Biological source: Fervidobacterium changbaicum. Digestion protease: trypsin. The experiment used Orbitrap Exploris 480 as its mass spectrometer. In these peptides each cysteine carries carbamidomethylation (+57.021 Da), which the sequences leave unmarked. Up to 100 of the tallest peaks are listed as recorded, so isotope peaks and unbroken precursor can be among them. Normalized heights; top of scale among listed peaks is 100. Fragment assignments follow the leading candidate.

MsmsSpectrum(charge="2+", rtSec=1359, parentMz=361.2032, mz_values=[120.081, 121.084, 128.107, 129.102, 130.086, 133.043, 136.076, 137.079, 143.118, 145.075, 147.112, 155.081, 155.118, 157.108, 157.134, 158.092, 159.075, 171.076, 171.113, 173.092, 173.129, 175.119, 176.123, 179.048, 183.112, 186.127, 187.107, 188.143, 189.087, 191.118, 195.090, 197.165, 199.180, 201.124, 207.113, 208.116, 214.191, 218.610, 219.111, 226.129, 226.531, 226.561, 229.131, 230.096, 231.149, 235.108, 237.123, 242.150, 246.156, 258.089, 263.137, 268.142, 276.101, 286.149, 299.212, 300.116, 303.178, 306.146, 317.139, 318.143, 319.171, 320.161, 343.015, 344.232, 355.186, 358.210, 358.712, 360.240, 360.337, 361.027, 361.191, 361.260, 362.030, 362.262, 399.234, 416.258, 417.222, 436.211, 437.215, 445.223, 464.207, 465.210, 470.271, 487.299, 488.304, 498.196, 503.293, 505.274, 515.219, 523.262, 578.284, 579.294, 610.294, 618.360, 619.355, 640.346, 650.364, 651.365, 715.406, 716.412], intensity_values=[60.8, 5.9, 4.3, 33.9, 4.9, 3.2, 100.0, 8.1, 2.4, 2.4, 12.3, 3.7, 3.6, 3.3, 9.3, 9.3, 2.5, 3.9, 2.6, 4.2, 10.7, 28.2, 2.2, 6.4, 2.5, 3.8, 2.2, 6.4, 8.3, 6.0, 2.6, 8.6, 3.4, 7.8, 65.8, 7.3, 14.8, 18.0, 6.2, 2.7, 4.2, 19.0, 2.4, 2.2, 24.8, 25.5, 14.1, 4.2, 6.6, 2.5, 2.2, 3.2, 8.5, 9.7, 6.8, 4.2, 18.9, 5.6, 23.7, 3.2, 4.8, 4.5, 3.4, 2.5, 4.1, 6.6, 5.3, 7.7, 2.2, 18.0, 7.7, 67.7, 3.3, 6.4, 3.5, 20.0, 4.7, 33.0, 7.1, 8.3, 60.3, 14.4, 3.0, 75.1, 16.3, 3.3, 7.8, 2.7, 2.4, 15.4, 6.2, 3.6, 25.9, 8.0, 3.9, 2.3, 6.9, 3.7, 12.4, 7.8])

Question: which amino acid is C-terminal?
Arginine, i.e. R.

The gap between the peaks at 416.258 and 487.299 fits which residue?
Here the gap is 71.041, a match for alanine (A) with its residue mass of 71.037.

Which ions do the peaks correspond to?
y1 +R = 175.12, y2 +A = 246.16, y3 +G = 303.18, y4 +I = 416.26, y5 +A = 487.30, y6 +Y = 650.36, b2 +AY = 235.11, b3 +A = 306.15, y1-H2O = 157.11, y1-NH3 = 158.09, y2-NH3 = 229.13, y3-NH3 = 286.15, y4-NH3 = 399.23, y5-NH3 = 470.27, a2 = 207.11, internal-AIG = 242.15, Imm-Y = 136.08, Imm-Y 13C = 137.08, y1 13C = 176.12, a2 13C = 208.12, y5 13C = 488.30, y6 13C = 651.37

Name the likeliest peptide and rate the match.
* AYAIGAR - 0.98

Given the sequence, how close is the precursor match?
Taking 361.2032 as the calculated m/z, the error equals 0.0 ppm.

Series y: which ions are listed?
y1, y2, y3, y4, y5 and y6.

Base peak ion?
m/z 136.076 is identified as Imm-Y, representing the immonium ion of tyrosine.